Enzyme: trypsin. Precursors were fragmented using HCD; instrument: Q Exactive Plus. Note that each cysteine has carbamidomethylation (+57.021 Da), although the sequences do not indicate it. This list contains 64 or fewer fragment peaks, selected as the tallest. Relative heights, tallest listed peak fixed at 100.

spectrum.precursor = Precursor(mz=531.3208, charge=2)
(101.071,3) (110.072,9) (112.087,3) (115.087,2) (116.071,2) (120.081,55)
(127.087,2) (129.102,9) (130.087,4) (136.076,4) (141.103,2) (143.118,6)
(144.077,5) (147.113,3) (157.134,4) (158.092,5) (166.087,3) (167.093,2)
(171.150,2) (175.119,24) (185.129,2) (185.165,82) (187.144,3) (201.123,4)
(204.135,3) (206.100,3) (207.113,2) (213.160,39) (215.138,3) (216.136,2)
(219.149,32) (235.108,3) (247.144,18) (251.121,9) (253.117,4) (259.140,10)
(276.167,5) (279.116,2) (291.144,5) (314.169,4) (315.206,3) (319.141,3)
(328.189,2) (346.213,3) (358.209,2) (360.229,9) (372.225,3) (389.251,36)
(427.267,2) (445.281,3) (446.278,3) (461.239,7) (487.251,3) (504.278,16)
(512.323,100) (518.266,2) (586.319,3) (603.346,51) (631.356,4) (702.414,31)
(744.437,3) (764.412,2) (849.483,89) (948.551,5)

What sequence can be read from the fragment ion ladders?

The 2+ precursor at m/z 531.3208 corresponds to a neutral mass of 1060.627 Da.

The y-ion series, read from the C-terminus, with a start of 19.018 (water plus a proton):
y1 175.119: +156.101 = R
y2 276.167: +101.048 = T
y3 389.251: +113.084 = L/I
y4 504.278: +115.027 = D
y5 603.346: +99.068 = V
y6 702.414: +99.068 = V
y7 849.483: +147.069 = F
y8 948.551: +99.068 = V
MH+ - last y ion: 113.08 = L/I

b series, read from the N-terminus, starting from a proton (1.007):
b2 213.160: +212.153 = a gap that fits L/I + V (order open)
b3 360.229: +147.069 = F

The spectrum matches LVFVVDITR, whose calculated mass is 1060.628 Da. The masses do not tell L from I, so that choice is not read from the ladders.

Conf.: near certain, 99%
Marked peaks:
112.087	Imm-R-NH3
120.081	Imm-F
158.092	y1-NH3
175.119	y1
185.165	a2
187.144	internal IT-CO
213.160	b2
215.138	internal IT
219.149	internal VF-CO
247.144	internal VF
259.140	y2-NH3
276.167	y2
314.169	internal VVD
328.189	internal VDI
346.213	internal VFV
360.229	b3
372.225	y3-NH3
389.251	y3
445.281	internal VFVV
461.239	internal FVVD
487.251	y4-NH3
504.278	y4
586.319	y5-NH3
603.346	y5
702.414	y6
849.483	y7
948.551	y8